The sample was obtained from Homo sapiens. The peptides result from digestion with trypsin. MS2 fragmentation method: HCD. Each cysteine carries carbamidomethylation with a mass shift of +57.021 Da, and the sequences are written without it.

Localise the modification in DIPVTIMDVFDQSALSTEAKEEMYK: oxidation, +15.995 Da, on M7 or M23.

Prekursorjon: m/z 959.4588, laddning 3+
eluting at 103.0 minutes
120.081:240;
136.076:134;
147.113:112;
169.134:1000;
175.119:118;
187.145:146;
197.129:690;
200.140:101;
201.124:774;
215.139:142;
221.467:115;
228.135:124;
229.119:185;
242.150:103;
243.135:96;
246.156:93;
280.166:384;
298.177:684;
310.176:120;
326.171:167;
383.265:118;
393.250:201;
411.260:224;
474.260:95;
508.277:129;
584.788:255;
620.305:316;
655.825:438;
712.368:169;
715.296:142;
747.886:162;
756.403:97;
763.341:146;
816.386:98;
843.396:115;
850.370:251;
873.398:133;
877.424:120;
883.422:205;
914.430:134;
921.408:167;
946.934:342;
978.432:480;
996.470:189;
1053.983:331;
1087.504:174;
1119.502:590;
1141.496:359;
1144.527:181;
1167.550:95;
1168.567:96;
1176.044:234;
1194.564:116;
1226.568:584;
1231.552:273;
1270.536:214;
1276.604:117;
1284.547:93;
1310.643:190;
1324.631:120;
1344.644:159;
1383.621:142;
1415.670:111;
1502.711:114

The signal assigned to y(16)++ at 946.934, y(18)++ at 1053.983 and y(10) at 1231.552 is compatible with M23 and not with M7. So it is M23: DIPVTIMDVFDQSALSTEAKEEM(+15.99)YK.

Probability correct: 0.99
Ion assignments:
  147.11 y(1)
  310.18 y(2)
  715.30 y(5)
  843.40 y(6)
  914.43 y(7)
  1144.53 y(9)
  1231.55 y(10)
  1344.64 y(11)
  1415.67 y(12)
  1502.71 y(13)
  873.40 y(15)++
  946.93 y(16)++
  996.47 y(17)++
  1053.98 y(18)++
  1119.50 y(19)++
  1176.04 y(20)++
  1226.57 y(21)++
  1324.63 y(23)++
  883.42 y(23)+++
  229.12 b(2)
  326.17 b(3)
  1167.55 y(10)-CH4SO
  1087.50 y(19)-CH4SO++
  1194.56 y(21)-CH4SO++
  508.28 b(5)-H2O
  201.12 a(2)
  298.18 a(3)
  169.13 int. PV-CO
  187.15 int. TI-CO
  197.13 int. PV
  200.14 int. AK
  215.14 int. TI
  411.26 int. IPVT
  120.08 imm(F)
  136.08 imm(Y)